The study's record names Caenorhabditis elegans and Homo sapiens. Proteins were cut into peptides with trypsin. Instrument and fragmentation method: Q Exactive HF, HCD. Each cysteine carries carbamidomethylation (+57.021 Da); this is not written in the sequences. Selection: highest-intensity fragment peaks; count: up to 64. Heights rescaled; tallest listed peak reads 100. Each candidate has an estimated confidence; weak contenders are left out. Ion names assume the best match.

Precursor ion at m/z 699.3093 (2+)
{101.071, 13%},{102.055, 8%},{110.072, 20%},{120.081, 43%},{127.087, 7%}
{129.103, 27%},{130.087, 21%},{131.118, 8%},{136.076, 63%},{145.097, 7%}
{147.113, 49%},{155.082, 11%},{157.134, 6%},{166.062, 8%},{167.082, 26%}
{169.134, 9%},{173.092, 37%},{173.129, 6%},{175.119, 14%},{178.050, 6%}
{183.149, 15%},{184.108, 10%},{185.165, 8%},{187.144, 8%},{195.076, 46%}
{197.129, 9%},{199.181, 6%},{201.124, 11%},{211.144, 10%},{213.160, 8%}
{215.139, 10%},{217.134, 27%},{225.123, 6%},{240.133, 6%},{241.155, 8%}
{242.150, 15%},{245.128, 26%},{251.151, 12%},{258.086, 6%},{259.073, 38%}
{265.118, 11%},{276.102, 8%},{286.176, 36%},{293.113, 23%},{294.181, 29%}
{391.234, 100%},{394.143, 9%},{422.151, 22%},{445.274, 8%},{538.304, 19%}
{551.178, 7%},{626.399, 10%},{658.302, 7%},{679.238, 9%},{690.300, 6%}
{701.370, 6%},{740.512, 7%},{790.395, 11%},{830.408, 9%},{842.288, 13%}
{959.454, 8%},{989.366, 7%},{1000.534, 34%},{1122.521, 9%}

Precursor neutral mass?
By the relation M = (m/z − 1.00728) × 2, M is 1396.604 Da.

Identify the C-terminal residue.
Lysine, i.e. K.

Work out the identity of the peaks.
101.071	a(1)
102.055	E immonium
120.081	F immonium
129.103	y(1)-H2O
130.087	y(1)-NH3
136.076	Y immonium
147.113	y(1)
217.134	int FP-CO
245.128	int FP
259.073	b(2)-NH3
265.118	int YE-CO
276.102	b(2)
293.113	int YE
294.181	y(2)
391.234	y(3)
538.304	y(4)
551.178	b(4)-NH3
679.238	b(5)-H2O
690.300	p-H2O++
701.370	y(5)
830.408	y(6)
959.454	y(7)
989.366	b(7)-H2O
1122.521	y(8)

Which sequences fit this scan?
QM[+15.9949]YEEYFPFK, probability 0.99

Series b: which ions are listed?
b2.